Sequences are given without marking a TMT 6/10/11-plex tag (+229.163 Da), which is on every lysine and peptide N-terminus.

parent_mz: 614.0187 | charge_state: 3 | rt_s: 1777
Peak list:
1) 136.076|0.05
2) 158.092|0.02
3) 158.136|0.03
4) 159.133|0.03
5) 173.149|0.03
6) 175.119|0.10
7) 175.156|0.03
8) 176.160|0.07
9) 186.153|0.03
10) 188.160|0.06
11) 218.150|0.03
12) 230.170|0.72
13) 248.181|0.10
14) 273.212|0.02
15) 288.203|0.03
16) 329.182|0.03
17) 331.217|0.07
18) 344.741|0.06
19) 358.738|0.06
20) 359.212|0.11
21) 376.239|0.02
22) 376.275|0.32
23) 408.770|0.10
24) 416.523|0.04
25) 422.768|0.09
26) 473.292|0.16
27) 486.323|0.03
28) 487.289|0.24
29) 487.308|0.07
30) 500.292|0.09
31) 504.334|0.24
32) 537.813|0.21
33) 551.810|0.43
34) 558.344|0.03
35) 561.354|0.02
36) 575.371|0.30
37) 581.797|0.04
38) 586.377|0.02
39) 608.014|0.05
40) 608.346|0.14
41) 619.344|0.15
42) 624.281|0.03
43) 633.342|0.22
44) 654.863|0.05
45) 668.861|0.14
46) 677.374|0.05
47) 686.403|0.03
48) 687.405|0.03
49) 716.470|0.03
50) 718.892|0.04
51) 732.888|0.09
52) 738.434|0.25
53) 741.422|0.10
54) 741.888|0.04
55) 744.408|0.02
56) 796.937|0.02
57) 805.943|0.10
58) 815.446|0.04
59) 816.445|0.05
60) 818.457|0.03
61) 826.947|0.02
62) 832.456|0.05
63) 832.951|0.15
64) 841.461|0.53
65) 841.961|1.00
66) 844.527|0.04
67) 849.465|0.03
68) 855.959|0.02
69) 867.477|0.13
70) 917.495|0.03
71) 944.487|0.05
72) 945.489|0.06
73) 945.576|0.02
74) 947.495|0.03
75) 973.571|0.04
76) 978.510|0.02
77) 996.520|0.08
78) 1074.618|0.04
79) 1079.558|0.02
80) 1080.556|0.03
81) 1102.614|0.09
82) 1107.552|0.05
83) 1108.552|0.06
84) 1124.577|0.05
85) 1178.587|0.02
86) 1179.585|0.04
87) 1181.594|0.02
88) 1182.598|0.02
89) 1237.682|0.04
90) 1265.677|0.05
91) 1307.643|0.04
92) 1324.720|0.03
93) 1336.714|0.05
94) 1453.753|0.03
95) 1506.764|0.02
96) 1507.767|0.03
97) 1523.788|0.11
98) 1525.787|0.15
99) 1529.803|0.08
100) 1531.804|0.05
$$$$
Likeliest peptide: EKQEEYAQK (prob. 99%)
Modified residues: only the fixed ones | Intensity explained: 50% | Taxon: Drosophila melanogaster | Precursor neutral mass: 1839.034 Da | Order not shown by the fragments: none
Explained peaks: imm. Y (136.08); tag ion (230.17); a1 (331.22); b2++ (358.74); b1 (359.21); y1 (376.28); b3++ (422.77); y2-H2O (486.32); b4++ (487.29); y2-NH3 (487.31); y2 (504.33); b5++ (551.81); y3-NH3 (558.34); y3 (575.37); prec-H2O+++ (608.01); prec-NH3+++ (608.35); b6++ (633.34); b7++ (668.86); b2 (716.47); b8++ (732.89); y4 (738.43); y8++ (741.42); internal-KQEE (744.41); b3 (844.53); y5-H2O (849.47); y5 (867.48); a4 (945.58); b4 (973.57); y6-H2O (978.51); y6 (996.52); a5 (1074.62); b5 (1102.61); y7-NH3 (1107.55); y7-NH3 isotope (1108.55); y7 (1124.58); a6 (1237.68); b6 (1265.68); b7 (1336.71)

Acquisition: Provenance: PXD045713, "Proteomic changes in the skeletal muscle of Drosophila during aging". Sampled organism(s): Drosophila melanogaster. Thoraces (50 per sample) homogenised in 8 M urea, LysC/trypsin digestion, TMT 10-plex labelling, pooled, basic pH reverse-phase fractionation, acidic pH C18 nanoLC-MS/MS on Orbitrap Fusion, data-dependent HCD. Conditions of this sample: run type: fraction series; strain: w1118; material: thorax (skeletal muscle), male; mixed conditions: age 1 week and 8 weeks; fraction: 7. Proteins were proteolysed with trypsin. Note that the data were acquired on Orbitrap Fusion with HCD fragmentation.